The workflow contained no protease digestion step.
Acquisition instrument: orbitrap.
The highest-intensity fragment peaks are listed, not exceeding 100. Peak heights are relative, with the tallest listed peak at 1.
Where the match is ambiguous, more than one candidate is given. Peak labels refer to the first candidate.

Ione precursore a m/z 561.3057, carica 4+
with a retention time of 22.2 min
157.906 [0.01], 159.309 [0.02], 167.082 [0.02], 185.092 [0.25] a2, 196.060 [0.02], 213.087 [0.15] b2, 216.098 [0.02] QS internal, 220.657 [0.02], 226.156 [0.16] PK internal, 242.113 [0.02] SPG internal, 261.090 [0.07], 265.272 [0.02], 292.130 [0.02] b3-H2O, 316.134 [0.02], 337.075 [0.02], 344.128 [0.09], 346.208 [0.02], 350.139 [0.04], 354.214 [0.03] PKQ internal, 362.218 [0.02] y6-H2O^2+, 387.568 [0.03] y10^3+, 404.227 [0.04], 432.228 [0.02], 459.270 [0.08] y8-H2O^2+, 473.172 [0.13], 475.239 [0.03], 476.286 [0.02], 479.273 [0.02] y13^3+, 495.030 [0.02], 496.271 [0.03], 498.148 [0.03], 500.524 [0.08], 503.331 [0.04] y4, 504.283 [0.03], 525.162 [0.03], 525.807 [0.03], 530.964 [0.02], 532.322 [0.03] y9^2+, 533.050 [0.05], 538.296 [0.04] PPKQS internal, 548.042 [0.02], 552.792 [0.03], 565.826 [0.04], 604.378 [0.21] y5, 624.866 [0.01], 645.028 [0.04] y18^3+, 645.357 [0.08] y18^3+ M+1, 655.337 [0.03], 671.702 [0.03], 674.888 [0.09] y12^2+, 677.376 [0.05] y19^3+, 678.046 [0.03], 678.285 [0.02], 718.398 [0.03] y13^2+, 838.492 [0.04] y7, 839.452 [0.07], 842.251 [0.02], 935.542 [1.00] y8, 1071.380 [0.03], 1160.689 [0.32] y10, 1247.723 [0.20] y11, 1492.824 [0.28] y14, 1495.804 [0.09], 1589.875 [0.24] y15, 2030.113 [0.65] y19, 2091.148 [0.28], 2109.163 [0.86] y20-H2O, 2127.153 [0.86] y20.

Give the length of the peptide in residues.
It has 21 residues.

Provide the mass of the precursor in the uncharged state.
2241.194 Da, calculated as (m/z − 1.00728) × 4.

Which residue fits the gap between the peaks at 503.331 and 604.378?
Gap of 101.047 observed, consistent with residue mass 101.048 for threonine (T).

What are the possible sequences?
DPPKQSPGSTSPKPPHTLSRK (confident, 99%)

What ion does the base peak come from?
For m/z 935.542, the assignment is y8: the last 8 residues (PPHTLSRK), charge 1+.

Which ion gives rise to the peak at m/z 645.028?
The signal at m/z 645.028 corresponds to y18^3+, namely the last 18 residues (KQSPGSTSPKPPHTLSRK), charge 3+.